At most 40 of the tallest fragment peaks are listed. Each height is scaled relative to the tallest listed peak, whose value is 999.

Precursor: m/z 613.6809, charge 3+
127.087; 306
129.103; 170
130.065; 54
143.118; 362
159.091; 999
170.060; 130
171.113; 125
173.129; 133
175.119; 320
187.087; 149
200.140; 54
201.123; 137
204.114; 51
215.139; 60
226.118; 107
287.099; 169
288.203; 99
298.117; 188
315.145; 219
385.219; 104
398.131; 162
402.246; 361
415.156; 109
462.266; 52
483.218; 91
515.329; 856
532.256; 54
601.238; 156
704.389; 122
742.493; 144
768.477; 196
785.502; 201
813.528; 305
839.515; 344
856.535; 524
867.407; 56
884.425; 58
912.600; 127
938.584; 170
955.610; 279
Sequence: GLWQGNDIVAK(carb)VLNLR (90%)
Mods: carbamylation on K11; Calculated monoisotopic mass: 1838.0163 Da; Matched intensity: 67%; Precursor neutral mass: 1838.021 Da
Fragment ions:
- 143.118: a2
- 159.091: immonium W
- 171.113: b2
- 175.119: y1
- 287.099: int(GND)
- 288.203: y2
- 315.145: int(WQ)
- 385.219: y3-NH3
- 402.246: y3
- 415.156: int(QGND)
- 515.329: y4
- 768.477: y6-NH3
- 785.502: y6
- 839.515: y7-NH3
- 856.535: y7
- 867.407: b8-NH3
- 884.425: b8
- 938.584: y8-NH3
- 955.610: y8

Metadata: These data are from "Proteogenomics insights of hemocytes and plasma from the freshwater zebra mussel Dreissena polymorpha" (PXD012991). The sample originates from Dreissena polymorpha. The proteins had been digested by trypsin. For these measurements the instrument was Q Exactive.